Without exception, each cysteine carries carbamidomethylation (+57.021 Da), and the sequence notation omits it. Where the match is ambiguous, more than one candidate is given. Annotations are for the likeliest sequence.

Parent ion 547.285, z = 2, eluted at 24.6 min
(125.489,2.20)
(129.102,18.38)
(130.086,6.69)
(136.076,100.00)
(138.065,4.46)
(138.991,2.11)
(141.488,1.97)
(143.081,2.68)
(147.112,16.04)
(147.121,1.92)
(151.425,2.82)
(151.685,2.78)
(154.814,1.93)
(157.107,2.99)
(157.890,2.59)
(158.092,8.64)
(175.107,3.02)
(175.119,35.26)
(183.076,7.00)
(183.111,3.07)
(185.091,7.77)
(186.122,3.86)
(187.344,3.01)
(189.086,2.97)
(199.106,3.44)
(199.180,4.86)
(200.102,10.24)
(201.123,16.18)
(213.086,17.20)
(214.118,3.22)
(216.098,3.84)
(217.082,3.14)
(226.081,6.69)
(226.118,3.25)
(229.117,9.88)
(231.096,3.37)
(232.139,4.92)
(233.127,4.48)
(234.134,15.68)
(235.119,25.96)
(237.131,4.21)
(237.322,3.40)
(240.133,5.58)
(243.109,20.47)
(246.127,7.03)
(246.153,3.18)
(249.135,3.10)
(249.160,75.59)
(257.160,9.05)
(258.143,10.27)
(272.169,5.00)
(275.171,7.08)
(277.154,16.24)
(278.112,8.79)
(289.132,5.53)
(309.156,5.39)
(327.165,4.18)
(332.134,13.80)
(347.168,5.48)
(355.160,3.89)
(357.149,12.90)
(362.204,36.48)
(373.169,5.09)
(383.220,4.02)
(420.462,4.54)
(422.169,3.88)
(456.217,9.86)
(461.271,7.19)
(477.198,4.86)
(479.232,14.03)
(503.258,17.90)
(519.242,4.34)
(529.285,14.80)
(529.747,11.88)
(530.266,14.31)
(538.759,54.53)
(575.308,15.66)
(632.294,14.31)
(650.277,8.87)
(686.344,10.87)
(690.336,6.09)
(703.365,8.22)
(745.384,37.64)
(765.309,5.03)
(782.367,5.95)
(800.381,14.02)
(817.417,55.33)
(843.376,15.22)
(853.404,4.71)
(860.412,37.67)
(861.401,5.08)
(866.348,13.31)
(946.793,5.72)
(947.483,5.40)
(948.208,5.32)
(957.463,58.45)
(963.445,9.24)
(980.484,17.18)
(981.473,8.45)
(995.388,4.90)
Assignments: {"y1": 147.11, "y2": 275.17, "y3": 362.20, "y4": 461.27, "y5": 575.31, "y6": 703.37, "y7": 817.42, "y8": 980.48, "b2": 277.15, "y1-H2O": 129.10, "y1-NH3": 130.09, "y2-H2O": 257.16, "y2-NH3": 258.14, "y6-NH3": 686.34, "y7-NH3": 800.38, "y8-NH3": 963.45, "a2": 249.16, "int. NQN": 357.15, "int. NQNV": 456.22, "Y immonium": 136.08}
Plausible peptides: {"IYNQNVSQK": 0.99}
Calculated monoisotopic mass: 1092.5564 Da; Share of listed intensity explained: 38%; Backbone bonds with an ion: 8 of 8; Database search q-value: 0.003; Precursor neutral mass: 1092.555 Da; Termini: one end was not made by the enzyme; Order not fixed by the main ion series: none

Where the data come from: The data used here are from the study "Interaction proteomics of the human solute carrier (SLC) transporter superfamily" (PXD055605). This one is from Homo sapiens. The protease used was trypsin. Fragmentation was carried out by HCD, with Q Exactive as the instrument.